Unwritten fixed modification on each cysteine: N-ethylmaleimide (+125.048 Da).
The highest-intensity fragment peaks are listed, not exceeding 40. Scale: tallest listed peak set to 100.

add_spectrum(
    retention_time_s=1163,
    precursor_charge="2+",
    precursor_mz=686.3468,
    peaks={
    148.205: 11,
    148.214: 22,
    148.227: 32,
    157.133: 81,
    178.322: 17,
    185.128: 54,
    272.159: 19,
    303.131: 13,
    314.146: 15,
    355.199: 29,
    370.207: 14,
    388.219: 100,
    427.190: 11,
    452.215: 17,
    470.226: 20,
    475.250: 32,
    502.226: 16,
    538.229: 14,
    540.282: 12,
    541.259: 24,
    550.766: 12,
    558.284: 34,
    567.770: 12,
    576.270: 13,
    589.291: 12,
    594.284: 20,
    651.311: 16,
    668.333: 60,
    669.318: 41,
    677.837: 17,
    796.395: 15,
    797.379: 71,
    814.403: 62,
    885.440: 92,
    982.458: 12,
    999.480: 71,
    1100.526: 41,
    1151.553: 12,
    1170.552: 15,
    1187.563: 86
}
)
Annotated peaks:
- 388.219: y4
- 475.250: y5
- 589.291: y6
- 814.403: y8
- 885.440: y9
- 999.480: y10
- 1100.526: y11
- 550.766: y11++
- 1187.563: y12
- 594.284: y12++
- 185.128: b2
- 272.159: b3
- 558.284: b6
- 370.207: y4-H2O
- 796.395: y8-H2O
- 797.379: y8-NH3
- 982.458: y10-NH3
- 355.199: b4-H2O
- 470.226: b5-NH3
- 540.282: b6-H2O
- 541.259: b6-NH3
- 668.333: b7-H2O
- 669.318: b7-NH3
- 157.133: a2
- 677.837: parent-NH3++
- 303.131: STN internal
- 314.146: NAQ internal
- 427.190: QPNS internal
Match: ALSTNAQPNSPSGK - secure
Calculated monoisotopic mass: 1370.6790 Da
Precursor error: +0.0 ppm
Neutral mass: 1370.679 Da

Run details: The study covers Yarrowia lipolytica and Rhodotorula toruloides. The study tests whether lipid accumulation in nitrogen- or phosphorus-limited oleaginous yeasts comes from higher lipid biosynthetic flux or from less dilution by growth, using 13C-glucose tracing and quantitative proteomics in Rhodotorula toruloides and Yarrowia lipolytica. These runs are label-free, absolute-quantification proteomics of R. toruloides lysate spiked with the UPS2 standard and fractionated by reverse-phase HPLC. Sample conditions: strain: IFO0880; material: cells; method: label-free data-dependent acquisition, Orbitrap Fusion Lumos. Protein digestion was performed with trypsin. Method used for fragmentation: HCD.